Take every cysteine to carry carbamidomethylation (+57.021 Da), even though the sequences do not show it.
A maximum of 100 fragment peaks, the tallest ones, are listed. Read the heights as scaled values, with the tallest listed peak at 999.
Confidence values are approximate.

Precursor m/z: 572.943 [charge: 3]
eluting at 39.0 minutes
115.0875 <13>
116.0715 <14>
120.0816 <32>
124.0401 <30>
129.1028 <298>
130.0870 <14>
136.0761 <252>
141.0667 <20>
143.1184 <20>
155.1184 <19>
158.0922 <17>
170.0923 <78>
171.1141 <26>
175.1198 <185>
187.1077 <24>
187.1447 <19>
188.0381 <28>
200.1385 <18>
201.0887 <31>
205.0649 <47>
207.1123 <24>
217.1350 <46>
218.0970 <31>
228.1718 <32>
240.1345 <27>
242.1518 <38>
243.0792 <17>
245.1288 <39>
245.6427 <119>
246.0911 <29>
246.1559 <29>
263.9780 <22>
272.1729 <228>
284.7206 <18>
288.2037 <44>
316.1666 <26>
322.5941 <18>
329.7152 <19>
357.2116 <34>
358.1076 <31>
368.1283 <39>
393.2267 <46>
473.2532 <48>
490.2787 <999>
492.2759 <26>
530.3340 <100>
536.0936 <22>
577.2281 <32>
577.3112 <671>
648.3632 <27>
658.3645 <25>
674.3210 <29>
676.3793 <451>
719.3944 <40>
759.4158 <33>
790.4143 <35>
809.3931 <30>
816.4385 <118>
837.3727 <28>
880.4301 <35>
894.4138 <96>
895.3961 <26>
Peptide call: VKEMDAYGM[+15.9949]VSPFAR (98%)
Theoretical neutral mass: 1715.8011 Da; Explained intensity: 70%; Backbone bonds with an ion: 11 of 14; Source protein: GTP-binding protein Rhes (RASD2, Q96D21); Precursor neutral mass: 1715.807 Da; Residues the ladder does not order: V1-K2, M4-A6
Peaks accounted for: 120.08 is imm(F), 136.08 is imm(Y), 158.09 is y1-NH3, 175.12 is y1, 187.11 is VS internal, 205.06 is GM[+15.9949] internal, 217.14 is PF-CO internal, 228.17 is b2, 245.13 is PF internal, 245.64 is y4++, 246.16 is y2, 316.17 is PFA internal, 357.21 is b3, 368.13 is YGM[+15.9949] internal, 393.23 is y3, 473.25 is y4-NH3, 490.28 is y4, 577.31 is y5, 658.36 is y6-H2O, 674.32 is b6, 676.38 is y6, 759.42 is y7-CH4SO, 809.39 is a7, 816.44 is y8-CH4SO, 837.37 is b7, 880.43 is y8, 894.41 is b8

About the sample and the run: The sample is from Homo sapiens. Digest: trypsin. Fragment ions were generated by HCD.